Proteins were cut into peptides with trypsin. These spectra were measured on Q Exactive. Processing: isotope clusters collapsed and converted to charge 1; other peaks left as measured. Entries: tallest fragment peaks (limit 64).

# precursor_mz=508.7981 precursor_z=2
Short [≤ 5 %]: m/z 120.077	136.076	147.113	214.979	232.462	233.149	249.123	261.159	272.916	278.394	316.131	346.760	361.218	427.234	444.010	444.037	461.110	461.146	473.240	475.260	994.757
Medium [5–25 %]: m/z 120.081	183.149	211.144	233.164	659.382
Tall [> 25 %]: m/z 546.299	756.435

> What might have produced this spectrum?
FLPIANVSR (confidence 99%)

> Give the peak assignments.
F immonium: 120.081
internal LP-28: 183.149
internal LP: 211.144
a2: 233.164
b2: 261.159
y3: 361.218
y4: 475.260
y5: 546.299
y6: 659.382
y7: 756.435

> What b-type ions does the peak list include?
b2.

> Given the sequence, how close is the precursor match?
The theoretical value, m/z 508.7980, yields a relative error of +0.2 ppm.

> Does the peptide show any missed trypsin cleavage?
It has none.

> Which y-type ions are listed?
y3, y4, y5, y6 and y7.